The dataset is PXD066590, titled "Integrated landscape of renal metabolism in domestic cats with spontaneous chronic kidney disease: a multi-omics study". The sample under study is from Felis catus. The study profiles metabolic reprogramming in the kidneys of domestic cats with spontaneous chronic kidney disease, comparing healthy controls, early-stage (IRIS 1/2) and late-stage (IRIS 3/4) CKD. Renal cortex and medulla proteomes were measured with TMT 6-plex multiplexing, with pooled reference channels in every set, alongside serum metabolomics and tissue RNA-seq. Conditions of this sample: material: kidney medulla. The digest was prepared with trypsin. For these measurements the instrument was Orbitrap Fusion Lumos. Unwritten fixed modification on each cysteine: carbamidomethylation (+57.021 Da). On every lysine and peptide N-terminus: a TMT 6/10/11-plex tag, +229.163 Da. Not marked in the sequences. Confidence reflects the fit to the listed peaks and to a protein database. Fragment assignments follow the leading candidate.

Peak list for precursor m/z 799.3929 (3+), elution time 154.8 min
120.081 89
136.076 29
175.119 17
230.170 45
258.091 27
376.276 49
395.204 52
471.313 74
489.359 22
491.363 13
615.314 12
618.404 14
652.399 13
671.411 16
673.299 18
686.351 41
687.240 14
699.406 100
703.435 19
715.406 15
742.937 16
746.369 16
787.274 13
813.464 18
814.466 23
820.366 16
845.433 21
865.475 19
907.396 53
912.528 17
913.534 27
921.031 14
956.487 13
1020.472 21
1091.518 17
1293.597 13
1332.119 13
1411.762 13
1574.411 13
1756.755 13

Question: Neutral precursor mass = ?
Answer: Take the m/z, subtract 1.00728, multiply what remains by 3, and you get 2395.157 Da.

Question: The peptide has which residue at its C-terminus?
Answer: The residue is arginine (R).

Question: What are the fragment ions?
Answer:
* 175.119 = y1
* 395.204 = y3
* 673.299 = y5
* 820.366 = y6
* 907.396 = y7
* 1020.472 = y8
* 1091.518 = y9
* 1293.597 = y11
* 471.313 = b3
* 699.406 = b5
* 956.487 = b7
* 671.411 = a5
* 258.091 = int. PC
* 120.081 = Imm-F
* 136.076 = Imm-Y
* 230.170 = tag ion

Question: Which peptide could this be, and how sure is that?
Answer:
  AGIPMPCFTTALSFYDGYR: 99%

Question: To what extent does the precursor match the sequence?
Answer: Computed m/z 799.3921, giving +1.0 ppm error.

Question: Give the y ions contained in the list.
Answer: y1, y3, y5, y6, y7, y8, y9 and y11.

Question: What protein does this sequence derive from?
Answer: 6-phosphogluconate dehydrogenase, decarboxylating (PGD, A0ABI8A0Y7), residues 416 to 434.

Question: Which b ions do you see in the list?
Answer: b3, b5 and b7.